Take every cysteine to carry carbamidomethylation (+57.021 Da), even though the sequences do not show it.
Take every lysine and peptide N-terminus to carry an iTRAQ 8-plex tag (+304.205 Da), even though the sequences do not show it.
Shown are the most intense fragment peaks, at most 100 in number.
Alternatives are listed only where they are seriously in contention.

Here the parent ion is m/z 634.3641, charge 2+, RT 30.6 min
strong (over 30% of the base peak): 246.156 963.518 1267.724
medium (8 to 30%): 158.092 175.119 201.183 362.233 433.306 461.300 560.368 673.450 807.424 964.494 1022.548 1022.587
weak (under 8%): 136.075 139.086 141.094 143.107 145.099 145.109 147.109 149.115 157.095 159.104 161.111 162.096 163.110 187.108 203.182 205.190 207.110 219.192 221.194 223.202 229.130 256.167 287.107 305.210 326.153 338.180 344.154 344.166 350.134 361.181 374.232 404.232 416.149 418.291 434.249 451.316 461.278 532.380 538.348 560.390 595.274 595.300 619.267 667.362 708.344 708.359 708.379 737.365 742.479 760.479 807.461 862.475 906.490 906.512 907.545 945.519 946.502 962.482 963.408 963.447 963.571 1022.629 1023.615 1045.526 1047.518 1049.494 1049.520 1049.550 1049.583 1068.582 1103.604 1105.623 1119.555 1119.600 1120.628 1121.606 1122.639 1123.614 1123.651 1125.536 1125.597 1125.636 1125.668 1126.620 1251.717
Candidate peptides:
1. GVVISFDAR - 0.99
Mods: only the fixed ones; Formula: C50[13C]7H94N15[15N]O16; Calculated monoisotopic mass: 1266.7239 Da; Error: -8.1 ppm; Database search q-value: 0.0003; Protein match: Phosphoglucomutase 2 (PGM2, A0ABI7YVM4); Species: Felis catus; Neutral mass: 1266.714 Da; Stretches of unproven order: none
Ion assignments: p 1267.72; y2 246.16; y1 175.12; b1 362.23; b2 461.30; b7 1022.59; b3 560.37; a2 433.31; y7 807.42; b4 673.45; y1-NH3 158.09; y2-NH3 229.13; cleaved tag 305.21; b5 760.48; y6 708.36; y8 906.51; y5 595.27; b6 907.55; internal-SFD 350.13; b5-H2O 742.48; y3 361.18; a3 532.38; y3-NH3 344.15

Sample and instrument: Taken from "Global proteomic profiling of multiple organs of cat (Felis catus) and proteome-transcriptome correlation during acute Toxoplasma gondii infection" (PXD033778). Species sampled: Felis catus. Tissue lysed in urea/thiourea, trypsin digestion, 8-plex iTRAQ labelling, SCX into 20 fractions, nanoLC on C18, TripleTOF 5600 data-dependent acquisition. The sample: time: 7 days post-infection. Protein digestion was performed with trypsin. Mass spectrometer: TripleTOF 5600.